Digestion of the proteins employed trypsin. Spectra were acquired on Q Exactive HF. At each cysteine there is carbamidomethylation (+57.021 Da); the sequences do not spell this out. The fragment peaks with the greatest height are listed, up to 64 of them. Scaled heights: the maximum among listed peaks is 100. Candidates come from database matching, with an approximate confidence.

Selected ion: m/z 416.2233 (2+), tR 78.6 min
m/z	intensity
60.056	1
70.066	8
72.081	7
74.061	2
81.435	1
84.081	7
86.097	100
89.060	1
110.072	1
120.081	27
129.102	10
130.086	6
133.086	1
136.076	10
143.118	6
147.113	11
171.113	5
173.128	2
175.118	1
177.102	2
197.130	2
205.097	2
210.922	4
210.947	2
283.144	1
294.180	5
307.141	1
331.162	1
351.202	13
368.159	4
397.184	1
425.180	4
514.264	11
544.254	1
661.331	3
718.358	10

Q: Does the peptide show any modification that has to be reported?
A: No, nothing to report.

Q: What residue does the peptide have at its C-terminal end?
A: Lysine, i.e. K.

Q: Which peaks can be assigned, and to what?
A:
- 84.08: immonium K-NH3
- 86.10: immonium L/I
- 120.08: immonium F
- 129.10: y1-H2O
- 130.09: y1-NH3
- 136.08: immonium Y
- 143.12: a2
- 147.11: y1
- 171.11: b2
- 177.10: internal GF-CO
- 205.10: internal GF
- 294.18: y2
- 351.20: y3
- 368.16: internal GFY
- 425.18: internal GFYG
- 514.26: y4
- 661.33: y5
- 718.36: y6

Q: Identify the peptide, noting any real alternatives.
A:
  LGFYGFK: 99%

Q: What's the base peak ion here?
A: The peak at m/z 86.097 comes from immonium L/I, that is, the immonium ion of leucine or isoleucine.

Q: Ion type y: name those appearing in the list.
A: y1, y2, y3, y4, y5 and y6.